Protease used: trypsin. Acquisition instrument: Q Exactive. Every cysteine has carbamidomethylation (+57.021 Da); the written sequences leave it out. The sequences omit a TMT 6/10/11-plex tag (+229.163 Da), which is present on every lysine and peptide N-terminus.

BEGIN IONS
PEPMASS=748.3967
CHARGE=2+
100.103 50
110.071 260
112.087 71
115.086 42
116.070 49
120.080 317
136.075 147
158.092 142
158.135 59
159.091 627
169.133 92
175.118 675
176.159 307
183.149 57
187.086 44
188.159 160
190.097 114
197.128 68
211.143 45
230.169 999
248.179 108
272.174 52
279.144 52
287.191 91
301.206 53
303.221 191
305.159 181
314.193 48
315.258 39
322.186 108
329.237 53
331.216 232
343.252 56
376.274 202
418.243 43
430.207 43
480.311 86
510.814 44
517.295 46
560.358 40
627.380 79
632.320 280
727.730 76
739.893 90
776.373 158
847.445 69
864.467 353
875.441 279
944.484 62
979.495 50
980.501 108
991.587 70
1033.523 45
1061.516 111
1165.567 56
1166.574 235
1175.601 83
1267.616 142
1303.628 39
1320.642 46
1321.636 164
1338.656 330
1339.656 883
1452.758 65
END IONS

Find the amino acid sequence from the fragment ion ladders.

From precursor m/z 748.3967 and charge 2+, the neutral mass comes to 1494.779 Da.

Beginning at water plus a proton (19.018), read the y ions from the C-terminus:
y1 175.118: +156.100 = R
y2 322.186: +147.068 = F
y 864.467: +542.281 = a stretch that the mass alone does not identify
y 979.495: +115.028 = D
y 1165.567: +186.072 = W
Remainder from the last y ion to MH+: 330.22 = T with the terminal +229.16

b ladder (N-terminus first), start = proton (1.007):
b1 331.216: +330.209 = T with the terminal +229.16
b2 517.295: +186.079 = W
b3 632.320: +115.025 = D
b5 776.373: +144.053 = possibly G + S
b6 875.441: +99.068 = V
b7 1061.516: +186.075 = W
Whole peptide (MH+, less water) minus the last b ion: 416.26 = a stretch that the mass alone does not identify

b 1061.516 plus y 322.186 differs from the neutral mass plus two protons by 113.09 = L/I

Result: TWD[gap 144.053]VWLFR, incomplete where a mass is shown. Any L could be I.

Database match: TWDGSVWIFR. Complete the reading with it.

144.053: GS, 144.053 by calculation
Whole peptide: calculated 1494.782 Da, measured 1494.779.

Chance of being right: 0.99
Fragment matches: 112.087 [imm(R-NH3)] | 120.080 [imm(F)] | 158.092 [y1-NH3+] | 159.091 [imm(W)] | 175.118 [y1+] | 230.169 [intact tag] | 303.221 [a1+] | 305.159 [y2-NH3+] | 322.186 [y2+] | 331.216 [b1+] | 418.243 [y3-NH3+] | 430.207 [internal GSVW] | 517.295 [b2+] | 632.320 [b3+] | 776.373 [b5+] | 847.445 [y7-NH3+] | 864.467 [y7+] | 875.441 [b6+] | 979.495 [y8+] | 1033.523 [a7+] | 1061.516 [b7+] | 1165.567 [y9+]